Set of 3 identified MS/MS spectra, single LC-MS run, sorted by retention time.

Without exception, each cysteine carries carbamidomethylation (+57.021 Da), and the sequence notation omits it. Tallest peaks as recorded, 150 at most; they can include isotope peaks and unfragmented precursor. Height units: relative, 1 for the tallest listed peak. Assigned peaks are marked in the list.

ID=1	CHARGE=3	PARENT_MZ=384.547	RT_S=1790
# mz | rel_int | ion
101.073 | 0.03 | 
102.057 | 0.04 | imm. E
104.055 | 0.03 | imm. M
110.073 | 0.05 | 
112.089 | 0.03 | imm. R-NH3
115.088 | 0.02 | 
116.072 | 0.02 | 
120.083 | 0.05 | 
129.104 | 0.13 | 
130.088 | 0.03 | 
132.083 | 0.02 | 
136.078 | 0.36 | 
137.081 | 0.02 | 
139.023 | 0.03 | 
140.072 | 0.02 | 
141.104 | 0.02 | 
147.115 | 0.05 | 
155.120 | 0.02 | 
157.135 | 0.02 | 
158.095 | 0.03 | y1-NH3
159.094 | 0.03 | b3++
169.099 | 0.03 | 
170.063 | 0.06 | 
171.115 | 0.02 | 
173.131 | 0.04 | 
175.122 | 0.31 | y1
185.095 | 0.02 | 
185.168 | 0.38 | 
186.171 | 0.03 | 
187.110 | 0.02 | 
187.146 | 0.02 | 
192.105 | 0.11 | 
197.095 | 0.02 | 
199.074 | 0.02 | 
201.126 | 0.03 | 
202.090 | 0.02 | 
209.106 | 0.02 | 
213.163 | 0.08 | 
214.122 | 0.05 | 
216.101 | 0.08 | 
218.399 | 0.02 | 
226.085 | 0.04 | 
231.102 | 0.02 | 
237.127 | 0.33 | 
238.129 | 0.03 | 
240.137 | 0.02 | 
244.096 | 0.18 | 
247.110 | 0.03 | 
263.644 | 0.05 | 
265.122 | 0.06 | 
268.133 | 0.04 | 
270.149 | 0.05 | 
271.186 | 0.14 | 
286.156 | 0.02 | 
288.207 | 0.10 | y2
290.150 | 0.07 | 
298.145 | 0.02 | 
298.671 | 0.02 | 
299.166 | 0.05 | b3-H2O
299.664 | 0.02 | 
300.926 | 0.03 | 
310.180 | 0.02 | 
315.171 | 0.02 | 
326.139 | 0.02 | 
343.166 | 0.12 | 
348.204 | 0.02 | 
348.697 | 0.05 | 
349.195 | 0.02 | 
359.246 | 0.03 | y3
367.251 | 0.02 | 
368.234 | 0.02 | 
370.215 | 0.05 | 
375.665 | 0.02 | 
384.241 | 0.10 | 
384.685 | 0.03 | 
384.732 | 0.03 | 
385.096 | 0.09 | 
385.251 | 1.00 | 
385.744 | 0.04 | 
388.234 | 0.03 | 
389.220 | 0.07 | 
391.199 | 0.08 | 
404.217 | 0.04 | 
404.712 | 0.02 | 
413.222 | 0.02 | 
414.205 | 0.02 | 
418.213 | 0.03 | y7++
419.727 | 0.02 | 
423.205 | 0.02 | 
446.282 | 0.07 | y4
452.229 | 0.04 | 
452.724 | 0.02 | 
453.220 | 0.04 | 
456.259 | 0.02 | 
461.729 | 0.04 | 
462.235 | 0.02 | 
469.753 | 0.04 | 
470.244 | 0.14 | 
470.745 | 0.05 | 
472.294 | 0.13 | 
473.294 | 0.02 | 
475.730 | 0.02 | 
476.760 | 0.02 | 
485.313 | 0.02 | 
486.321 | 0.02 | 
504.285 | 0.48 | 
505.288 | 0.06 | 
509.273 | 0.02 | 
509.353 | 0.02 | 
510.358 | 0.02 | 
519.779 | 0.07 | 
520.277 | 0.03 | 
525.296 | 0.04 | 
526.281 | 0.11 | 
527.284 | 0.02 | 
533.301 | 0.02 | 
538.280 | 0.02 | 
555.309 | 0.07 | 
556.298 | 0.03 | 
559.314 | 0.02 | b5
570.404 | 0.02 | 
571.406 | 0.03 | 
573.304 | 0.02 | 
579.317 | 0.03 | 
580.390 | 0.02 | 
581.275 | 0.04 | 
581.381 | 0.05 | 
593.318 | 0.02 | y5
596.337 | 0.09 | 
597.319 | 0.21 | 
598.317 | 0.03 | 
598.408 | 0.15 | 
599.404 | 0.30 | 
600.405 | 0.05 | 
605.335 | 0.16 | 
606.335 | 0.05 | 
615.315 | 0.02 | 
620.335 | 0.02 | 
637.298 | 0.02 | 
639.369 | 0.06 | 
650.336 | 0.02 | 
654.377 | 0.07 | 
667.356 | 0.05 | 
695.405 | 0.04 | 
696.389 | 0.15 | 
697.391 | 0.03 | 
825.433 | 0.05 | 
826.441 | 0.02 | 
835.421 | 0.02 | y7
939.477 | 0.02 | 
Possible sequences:
1. SKTEIM(ox)SALR (highly likely)
PTMs: oxidation on M6 | Chemical formula: C47H86N14O17S | From protein: 2,3,4,5-tetrahydropyridine-2,6-dicarboxylate N-acetyltransferase (dapD, A0A1D2KYQ9) | Organism: Brochothrix thermosphacta | Measured neutral mass: 1150.619 Da | Order taken from the database: S1-T3, E4-I5

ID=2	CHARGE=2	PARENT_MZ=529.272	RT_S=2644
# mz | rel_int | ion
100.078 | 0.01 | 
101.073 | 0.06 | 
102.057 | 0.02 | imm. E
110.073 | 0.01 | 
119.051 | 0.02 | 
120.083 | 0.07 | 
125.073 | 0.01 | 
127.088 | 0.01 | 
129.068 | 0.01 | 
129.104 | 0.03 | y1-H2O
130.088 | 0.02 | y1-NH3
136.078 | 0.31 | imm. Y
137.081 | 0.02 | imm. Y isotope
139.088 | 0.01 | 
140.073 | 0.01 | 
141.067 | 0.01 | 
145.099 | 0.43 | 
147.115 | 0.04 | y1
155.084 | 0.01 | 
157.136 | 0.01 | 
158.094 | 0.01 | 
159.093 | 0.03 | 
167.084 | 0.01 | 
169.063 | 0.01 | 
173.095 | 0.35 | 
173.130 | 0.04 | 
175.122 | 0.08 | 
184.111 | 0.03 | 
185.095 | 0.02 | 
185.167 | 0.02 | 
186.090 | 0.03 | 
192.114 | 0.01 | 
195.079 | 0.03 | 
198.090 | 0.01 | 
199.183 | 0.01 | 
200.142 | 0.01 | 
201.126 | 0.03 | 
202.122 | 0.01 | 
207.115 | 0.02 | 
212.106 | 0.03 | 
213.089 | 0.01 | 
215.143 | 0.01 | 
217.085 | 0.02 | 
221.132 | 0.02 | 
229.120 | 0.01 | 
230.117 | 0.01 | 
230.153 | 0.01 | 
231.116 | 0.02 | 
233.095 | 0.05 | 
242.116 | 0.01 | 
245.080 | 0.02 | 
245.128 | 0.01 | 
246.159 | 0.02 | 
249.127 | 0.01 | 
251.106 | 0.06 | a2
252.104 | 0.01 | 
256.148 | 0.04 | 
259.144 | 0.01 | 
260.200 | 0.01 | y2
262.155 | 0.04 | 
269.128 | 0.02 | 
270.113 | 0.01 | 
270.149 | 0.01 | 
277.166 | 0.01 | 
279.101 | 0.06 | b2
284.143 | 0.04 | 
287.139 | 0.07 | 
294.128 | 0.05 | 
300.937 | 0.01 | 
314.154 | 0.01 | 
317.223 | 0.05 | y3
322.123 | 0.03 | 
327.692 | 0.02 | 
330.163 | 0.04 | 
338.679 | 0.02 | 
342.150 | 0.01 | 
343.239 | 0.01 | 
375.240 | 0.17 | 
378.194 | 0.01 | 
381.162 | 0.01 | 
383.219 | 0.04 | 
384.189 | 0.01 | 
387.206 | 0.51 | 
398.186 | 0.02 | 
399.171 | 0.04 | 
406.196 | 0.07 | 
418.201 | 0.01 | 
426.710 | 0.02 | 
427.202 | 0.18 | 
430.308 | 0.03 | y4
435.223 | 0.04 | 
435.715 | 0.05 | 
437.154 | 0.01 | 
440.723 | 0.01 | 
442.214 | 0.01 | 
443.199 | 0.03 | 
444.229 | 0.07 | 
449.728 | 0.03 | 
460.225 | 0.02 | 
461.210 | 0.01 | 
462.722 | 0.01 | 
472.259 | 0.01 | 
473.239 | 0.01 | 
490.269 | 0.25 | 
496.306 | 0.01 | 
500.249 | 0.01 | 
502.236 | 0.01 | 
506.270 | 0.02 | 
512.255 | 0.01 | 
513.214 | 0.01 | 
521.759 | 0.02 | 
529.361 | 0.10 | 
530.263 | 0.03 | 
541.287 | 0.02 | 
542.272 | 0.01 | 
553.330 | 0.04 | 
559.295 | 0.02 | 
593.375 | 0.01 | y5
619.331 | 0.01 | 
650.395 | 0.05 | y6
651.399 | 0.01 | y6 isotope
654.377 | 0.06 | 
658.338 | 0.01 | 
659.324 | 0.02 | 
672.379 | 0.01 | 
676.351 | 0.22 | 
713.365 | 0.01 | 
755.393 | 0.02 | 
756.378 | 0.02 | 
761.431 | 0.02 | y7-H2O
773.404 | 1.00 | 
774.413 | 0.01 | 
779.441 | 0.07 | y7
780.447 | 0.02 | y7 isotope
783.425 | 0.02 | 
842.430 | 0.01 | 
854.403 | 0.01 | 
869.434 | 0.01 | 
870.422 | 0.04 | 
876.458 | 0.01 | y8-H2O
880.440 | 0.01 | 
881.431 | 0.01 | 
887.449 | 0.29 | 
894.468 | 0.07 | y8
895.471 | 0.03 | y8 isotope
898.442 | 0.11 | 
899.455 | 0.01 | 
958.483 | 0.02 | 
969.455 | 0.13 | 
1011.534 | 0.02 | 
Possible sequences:
1. YDEGYLGLK (highly likely)
PTMs: none | Chemical formula: C49H72N10O16 | From protein: Inositol 2-dehydrogenase/D-chiro-inositol 3-dehydrogenase (iolG, A0A2X0QQ73) | Organism: Brochothrix thermosphacta | Measured neutral mass: 1056.529 Da | Order taken from the database: none
Probable co-eluting peptide: TANPWDLSR (2+, m/z 530.27): 173.095: b2; 175.122: y1; 262.155: y2; 287.139: b3; 375.240: y3; 490.269: y4; 676.351: y5; 773.404: y6; 887.449: y7; 958.483: y8

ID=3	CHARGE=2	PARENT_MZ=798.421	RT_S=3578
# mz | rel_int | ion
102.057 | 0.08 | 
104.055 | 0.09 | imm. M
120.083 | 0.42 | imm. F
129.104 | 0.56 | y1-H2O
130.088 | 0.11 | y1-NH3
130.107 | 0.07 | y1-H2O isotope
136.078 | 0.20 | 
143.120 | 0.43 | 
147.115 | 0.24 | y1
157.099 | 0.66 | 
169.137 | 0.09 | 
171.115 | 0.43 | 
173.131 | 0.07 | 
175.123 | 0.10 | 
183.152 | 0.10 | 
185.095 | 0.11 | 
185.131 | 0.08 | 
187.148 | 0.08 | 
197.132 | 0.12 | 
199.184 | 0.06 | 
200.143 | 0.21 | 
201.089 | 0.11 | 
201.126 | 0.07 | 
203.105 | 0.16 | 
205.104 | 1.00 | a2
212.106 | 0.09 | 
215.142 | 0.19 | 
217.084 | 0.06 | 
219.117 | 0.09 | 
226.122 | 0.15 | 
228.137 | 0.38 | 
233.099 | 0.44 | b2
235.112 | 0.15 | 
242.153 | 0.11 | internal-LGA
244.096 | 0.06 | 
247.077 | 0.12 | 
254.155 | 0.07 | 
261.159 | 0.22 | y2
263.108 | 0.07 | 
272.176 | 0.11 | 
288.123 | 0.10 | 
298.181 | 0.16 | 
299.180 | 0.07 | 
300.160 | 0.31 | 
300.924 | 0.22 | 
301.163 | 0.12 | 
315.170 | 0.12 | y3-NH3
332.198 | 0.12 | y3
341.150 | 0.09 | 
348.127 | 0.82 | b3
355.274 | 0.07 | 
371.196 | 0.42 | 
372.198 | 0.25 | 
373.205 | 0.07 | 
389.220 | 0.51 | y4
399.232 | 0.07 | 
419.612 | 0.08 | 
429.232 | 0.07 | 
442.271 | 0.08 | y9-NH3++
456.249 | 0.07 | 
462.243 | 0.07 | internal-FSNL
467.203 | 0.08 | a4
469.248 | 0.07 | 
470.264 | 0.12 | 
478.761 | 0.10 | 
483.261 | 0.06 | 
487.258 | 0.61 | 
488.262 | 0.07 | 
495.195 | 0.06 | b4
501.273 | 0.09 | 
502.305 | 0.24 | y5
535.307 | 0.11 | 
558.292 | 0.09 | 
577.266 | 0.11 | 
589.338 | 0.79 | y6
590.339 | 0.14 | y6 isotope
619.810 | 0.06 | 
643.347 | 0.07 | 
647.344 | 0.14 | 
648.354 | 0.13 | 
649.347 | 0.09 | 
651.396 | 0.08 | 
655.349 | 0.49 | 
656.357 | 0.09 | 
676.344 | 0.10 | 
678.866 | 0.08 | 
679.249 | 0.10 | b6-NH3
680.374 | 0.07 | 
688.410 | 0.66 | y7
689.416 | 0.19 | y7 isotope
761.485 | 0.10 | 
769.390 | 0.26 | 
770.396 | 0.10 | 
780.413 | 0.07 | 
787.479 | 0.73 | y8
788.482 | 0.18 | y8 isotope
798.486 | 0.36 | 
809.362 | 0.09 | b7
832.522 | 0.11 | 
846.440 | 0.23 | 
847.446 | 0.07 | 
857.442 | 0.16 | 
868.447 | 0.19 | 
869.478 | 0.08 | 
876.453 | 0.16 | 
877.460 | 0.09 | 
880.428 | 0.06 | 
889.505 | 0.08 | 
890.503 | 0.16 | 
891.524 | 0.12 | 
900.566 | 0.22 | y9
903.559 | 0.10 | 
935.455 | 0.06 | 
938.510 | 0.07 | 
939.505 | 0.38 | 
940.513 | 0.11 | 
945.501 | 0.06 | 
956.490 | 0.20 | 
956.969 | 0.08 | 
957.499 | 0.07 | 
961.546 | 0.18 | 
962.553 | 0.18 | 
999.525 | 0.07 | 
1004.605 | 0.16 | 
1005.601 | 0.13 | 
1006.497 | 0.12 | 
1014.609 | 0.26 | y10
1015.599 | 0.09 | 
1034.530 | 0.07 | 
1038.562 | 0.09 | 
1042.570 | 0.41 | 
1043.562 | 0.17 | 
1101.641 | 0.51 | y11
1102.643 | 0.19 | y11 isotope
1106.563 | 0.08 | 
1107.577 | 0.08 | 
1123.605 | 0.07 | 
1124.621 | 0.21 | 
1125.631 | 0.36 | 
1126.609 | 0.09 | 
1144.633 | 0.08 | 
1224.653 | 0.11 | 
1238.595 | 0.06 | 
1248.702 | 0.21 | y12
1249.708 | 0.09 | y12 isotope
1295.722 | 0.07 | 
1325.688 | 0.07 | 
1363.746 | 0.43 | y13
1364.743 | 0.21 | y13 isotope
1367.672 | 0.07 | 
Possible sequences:
1. TMDFSNLVVSLGANK (almost certain)
PTMs: none | Chemical formula: C69H114N18O23S | From protein: Amino acid ABC transporter substrate-binding protein (tcyK, A0A1D2LNT2) | Organism: Brochothrix thermosphacta | Measured neutral mass: 1594.827 Da | Order taken from the database: T1-M2

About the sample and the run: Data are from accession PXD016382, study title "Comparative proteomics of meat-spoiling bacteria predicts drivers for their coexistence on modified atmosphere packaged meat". Recorded for this sample: material: bacterial cells; medium: meat simulation medium; time: exponential growth phase. Protease used: trypsin. MS2 spectra: HCD, acquired on Q Exactive HF-X.